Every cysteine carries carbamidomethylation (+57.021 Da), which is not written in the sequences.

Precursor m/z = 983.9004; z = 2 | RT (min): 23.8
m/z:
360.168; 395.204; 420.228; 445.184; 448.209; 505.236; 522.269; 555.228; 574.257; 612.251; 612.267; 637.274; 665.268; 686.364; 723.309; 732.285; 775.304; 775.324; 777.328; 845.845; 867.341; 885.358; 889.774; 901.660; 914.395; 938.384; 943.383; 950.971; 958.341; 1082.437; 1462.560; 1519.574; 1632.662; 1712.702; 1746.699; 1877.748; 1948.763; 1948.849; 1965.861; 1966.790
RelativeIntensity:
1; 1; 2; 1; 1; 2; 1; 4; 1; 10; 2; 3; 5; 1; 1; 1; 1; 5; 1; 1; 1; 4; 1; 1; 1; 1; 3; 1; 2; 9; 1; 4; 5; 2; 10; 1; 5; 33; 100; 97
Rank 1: GYGGLGCGYGSYYGCGYR, secure
Modifications: only the fixed ones; Molecular formula: C86H115N23O27S2; Calculated mass: 1965.7774 Da; Precursor mass error: +4.5 ppm; Matched intensity: 49%; Bond coverage: 11 of 17; Measured neutral mass: 1965.786 Da; Specificity: one end was not made by the enzyme
Peak labels:
ion	m/z
y3	395.204
b6	505.236
y4	555.228
y5	612.251
a7	637.274
b7	665.268
y6	775.324
b9-H2O	867.341
b9	885.358
y7	938.384
y9	1082.437
y12	1462.560
y13	1519.574
y14	1632.662
y16	1746.699
parent	1966.790

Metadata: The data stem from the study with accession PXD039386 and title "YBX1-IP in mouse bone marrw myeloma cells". In terms of species, the sample is from Mus musculus. Experimental condition: material: bone marrow myeloma cells; treatment: immunoprecipitation with anti-YBX1 antibody; extract: YBX1 immunoprecipitate, in-gel trypsin digest. The peptides result from digestion with trypsin. Fragment spectra were generated by CID and measured on Q Exactive HF.